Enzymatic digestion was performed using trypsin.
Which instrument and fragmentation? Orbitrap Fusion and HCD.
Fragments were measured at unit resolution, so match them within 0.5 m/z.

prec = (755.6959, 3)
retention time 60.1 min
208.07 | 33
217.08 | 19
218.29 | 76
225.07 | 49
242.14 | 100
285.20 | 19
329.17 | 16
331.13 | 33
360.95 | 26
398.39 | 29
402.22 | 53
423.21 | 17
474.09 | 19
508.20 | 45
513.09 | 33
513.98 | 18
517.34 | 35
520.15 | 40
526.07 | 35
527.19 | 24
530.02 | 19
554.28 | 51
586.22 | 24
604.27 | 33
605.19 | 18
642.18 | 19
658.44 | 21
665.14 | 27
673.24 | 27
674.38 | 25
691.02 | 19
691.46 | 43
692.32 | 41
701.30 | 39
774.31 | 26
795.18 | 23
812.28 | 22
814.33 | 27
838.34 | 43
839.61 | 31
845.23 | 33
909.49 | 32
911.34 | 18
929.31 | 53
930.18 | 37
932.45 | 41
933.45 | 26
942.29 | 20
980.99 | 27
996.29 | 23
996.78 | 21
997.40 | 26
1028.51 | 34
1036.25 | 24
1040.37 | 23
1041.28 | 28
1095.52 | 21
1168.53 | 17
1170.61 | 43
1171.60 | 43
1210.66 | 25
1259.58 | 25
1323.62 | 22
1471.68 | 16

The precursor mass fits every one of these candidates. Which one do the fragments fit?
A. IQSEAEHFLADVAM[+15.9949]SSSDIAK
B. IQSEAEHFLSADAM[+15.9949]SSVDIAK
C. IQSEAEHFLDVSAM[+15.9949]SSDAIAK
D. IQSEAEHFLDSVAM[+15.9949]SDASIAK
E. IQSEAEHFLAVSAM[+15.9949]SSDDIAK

Result: C, IQSEAEHFLDVSAM[+15.9949]SSDAIAK. Compare the matched b and y ions: 11 for A, 13 for B, 21 for C, 17 for D and 12 for E.

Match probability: 99%
Fragment ions: 242.14: b2; 218.29: y2; 402.22: y4; 1170.61: b10; 691.46: y7; 838.34: y8; 932.45: b17++; 517.34: y5; 331.13: y3; 604.27: y6; 909.49: y9; 398.39: b7++; 1210.66: y12; 586.22: b10++ or y6-H2O; 996.29: y10; 795.18: b7; 1323.62: y13; 1095.52: y11; 658.44: b6; 942.29: b8; 329.17: b3